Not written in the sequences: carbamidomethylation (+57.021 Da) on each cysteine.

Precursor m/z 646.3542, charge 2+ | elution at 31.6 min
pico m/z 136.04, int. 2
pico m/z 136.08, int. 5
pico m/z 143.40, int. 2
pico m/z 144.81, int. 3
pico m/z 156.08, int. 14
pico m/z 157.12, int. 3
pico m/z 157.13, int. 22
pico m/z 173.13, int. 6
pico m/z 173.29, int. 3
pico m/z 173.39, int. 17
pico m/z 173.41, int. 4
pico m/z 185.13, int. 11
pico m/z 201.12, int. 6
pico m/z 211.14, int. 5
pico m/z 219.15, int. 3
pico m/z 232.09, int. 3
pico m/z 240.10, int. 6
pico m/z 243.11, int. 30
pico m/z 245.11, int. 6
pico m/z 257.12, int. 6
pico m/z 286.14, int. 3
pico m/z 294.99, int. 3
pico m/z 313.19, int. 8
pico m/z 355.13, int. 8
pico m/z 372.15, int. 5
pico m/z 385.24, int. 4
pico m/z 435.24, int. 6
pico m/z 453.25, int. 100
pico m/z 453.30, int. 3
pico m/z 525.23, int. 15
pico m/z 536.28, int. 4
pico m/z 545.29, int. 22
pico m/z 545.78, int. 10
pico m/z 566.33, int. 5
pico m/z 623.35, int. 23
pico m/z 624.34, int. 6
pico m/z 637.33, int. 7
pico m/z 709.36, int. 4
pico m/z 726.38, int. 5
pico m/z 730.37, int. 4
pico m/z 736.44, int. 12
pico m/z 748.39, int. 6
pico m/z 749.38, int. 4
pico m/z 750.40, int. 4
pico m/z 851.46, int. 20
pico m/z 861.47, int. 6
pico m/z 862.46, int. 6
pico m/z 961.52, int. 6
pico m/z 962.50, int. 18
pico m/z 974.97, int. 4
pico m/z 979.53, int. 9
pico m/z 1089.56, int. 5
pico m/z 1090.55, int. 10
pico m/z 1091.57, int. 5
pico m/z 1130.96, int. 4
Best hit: AIQQDLGIPISH
Match probability: 99%
Mods: none
Molecular formula: C57H94N16O18
Error: +0.5 ppm
Intensity explained: 71%
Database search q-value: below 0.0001
Protein: Putative transcriptional regulator YvhJ (yvhJ, A0A0D8FXJ1)
Position in protein: 168-179
Measured neutral mass: 1290.694 Da
Peak assignments:
pico m/z 136.04, int. 2 <none>
pico m/z 136.08, int. 5 <none>
pico m/z 143.40, int. 2 <none>
pico m/z 144.81, int. 3 <none>
pico m/z 156.08, int. 14 <y(1)>
pico m/z 157.12, int. 3 <none>
pico m/z 157.13, int. 22 <a(2)>
pico m/z 173.13, int. 6 <internal-IS-CO>
pico m/z 173.29, int. 3 <none>
pico m/z 173.39, int. 17 <none>
pico m/z 173.41, int. 4 <none>
pico m/z 185.13, int. 11 <b(2)>
pico m/z 201.12, int. 6 <internal-IS>
pico m/z 211.14, int. 5 <internal-IP>
pico m/z 219.15, int. 3 <none>
pico m/z 232.09, int. 3 <none>
pico m/z 240.10, int. 6 <none>
pico m/z 243.11, int. 30 <y(2)>
pico m/z 245.11, int. 6 <none>
pico m/z 257.12, int. 6 <internal-QQ>
pico m/z 286.14, int. 3 <internal-DLG>
pico m/z 294.99, int. 3 <none>
pico m/z 313.19, int. 8 <b(3)>
pico m/z 355.13, int. 8 <none>
pico m/z 372.15, int. 5 <internal-QQD>
pico m/z 385.24, int. 4 <none>
pico m/z 435.24, int. 6 <y(4)-H2O>
pico m/z 453.25, int. 100 <y(4)>
pico m/z 453.30, int. 3 <none>
pico m/z 525.23, int. 15 <none>
pico m/z 536.28, int. 4 <none>
pico m/z 545.29, int. 22 <y(10)-H2O(2+)>
pico m/z 545.78, int. 10 <y(10)-NH3(2+)>
pico m/z 566.33, int. 5 <y(5)>
pico m/z 623.35, int. 23 <y(6)>
pico m/z 624.34, int. 6 <none>
pico m/z 637.33, int. 7 <none>
pico m/z 709.36, int. 4 <b(7)-NH3>
pico m/z 726.38, int. 5 <b(7)>
pico m/z 730.37, int. 4 <none>
pico m/z 736.44, int. 12 <y(7)>
pico m/z 748.39, int. 6 <none>
pico m/z 749.38, int. 4 <none>
pico m/z 750.40, int. 4 <none>
pico m/z 851.46, int. 20 <y(8)>
pico m/z 861.47, int. 6 <none>
pico m/z 862.46, int. 6 <none>
pico m/z 961.52, int. 6 <y(9)-H2O>
pico m/z 962.50, int. 18 <y(9)-NH3>
pico m/z 974.97, int. 4 <none>
pico m/z 979.53, int. 9 <y(9)>
pico m/z 1089.56, int. 5 <y(10)-H2O>
pico m/z 1090.55, int. 10 <y(10)-NH3>
pico m/z 1091.57, int. 5 <none>
pico m/z 1130.96, int. 4 <none>

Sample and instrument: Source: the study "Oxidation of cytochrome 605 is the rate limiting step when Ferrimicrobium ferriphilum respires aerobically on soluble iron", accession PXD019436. Sample origin: Ferrimicrobium acidiphilum DSM 19497. Cells lysed in 1% SDS with sonication, reduced with TCEP, alkylated with iodoacetamide, chloroform-methanol precipitated, trypsin digested, SepPak cleaned, basic reverse phase fractionated into 12 fractions; nano C18 LC on Orbitrap Fusion, DDA HCD. Experimental condition: run type: fraction series; strain: DSM 19497; material: cells; fraction: basic reverse phase fraction 09. Digestion was done with trypsin. Instrument and fragmentation method: Orbitrap Fusion, HCD.